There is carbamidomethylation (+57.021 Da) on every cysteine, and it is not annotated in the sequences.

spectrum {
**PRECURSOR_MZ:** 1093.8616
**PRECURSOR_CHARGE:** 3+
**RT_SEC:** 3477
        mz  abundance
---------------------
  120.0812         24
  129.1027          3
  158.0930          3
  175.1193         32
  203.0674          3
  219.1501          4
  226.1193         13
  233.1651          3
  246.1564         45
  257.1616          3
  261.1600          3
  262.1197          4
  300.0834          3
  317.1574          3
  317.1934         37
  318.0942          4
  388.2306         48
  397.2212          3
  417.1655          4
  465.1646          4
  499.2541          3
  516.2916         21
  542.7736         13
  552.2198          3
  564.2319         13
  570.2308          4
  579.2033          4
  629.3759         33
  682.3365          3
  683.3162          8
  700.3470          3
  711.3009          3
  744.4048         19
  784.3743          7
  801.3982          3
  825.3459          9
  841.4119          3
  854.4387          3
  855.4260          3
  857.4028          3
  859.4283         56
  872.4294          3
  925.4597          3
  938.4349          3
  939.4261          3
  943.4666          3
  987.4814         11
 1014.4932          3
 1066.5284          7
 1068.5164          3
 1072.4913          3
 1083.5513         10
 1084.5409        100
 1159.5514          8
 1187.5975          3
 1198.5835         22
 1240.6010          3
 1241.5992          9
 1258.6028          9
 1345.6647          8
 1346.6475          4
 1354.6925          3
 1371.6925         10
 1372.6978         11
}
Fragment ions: [(175.12, "y1 +R"), (246.16, "y2 +A"), (317.19, "y3 +A"), (388.23, "y4 +A"), (516.29, "y5 +Q"), (629.38, "y6 +L"), (744.40, "y7 +D"), (859.43, "y8 +N(deam)"), (987.48, "y9 +Q"), (1084.54, "y10 +P"), (542.77, "y10^2+"), (1198.58, "y11 +N"), (1345.66, "y12 +F"), (700.35, "b8"), (801.40, "b9 +T"), (872.43, "b10 +A"), (943.47, "b11 +A"), (1159.55, "b13 +DT"), (1258.60, "b14 +V"), (1371.69, "b15 +I"), (841.41, "y8-H2O"), (1066.53, "y10-H2O"), (570.23, "b7-NH3"), (682.34, "b8-H2O"), (683.32, "b8-NH3"), (784.37, "b9-NH3"), (925.46, "b11-H2O"), (1240.60, "b14-H2O"), (1241.60, "b14-NH3"), (158.09, "a3"), (203.07, "int(DS)"), (226.12, "int(PQ)"), (233.17, "int(IF-CO)"), (261.16, "int(IF)"), (262.12, "int(FN)"), (300.08, "int(DSD-H2O)"), (318.09, "int(DSD)"), (417.17, "int(VDSD)"), (465.16, "int(DSDF)"), (120.08, "Imm-F"), (1372.70, "b15 isotope")]
Rank 1: AGGVGMNLTAADTVIFVDSDFNPQN(deam)DLQAAAR
Conf.: 95%
Mods: deamidation on N25
Formula: C140H219N39O50S
Monoisotopic mass: 3278.5514 Da
Intensity explained: 87%
Source protein: Chromodomain-helicase-DNA-binding protein 1-like (CHD1L, Q86WJ1)
Position in protein: 423-454

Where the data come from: Sample species: Homo sapiens. Proteolytic enzyme: trypsin. MS/MS fragmentation: HCD.